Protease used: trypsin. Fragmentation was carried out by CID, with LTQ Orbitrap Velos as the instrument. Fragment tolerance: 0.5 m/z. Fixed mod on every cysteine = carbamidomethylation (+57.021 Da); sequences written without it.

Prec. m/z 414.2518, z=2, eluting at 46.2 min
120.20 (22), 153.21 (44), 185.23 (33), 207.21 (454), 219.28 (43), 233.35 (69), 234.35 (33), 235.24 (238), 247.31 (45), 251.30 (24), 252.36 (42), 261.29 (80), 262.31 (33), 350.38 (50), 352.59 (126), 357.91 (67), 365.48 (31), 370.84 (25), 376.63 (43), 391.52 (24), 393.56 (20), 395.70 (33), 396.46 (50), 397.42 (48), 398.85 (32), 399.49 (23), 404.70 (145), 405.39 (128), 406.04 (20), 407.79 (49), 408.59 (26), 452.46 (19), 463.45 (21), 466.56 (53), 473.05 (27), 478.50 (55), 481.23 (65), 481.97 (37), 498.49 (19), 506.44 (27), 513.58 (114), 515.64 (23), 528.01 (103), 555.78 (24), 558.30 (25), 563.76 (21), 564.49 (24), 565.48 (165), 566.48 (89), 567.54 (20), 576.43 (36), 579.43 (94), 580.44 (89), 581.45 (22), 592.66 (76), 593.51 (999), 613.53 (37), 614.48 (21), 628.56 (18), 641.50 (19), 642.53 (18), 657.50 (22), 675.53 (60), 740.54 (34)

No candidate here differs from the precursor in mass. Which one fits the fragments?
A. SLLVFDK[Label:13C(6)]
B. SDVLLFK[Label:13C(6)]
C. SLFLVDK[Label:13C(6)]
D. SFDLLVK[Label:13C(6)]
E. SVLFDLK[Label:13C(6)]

Best fit: D

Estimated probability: 0.99
Peak labels:
153.21 y1
252.36 y2
365.48 y3
478.50 y4
593.51 y5
740.54 y6
235.24 b2
350.38 b3
463.45 b4
675.53 b6
657.50 b6-H2O
207.21 a2
405.39 p-H2O++
120.20 Imm-F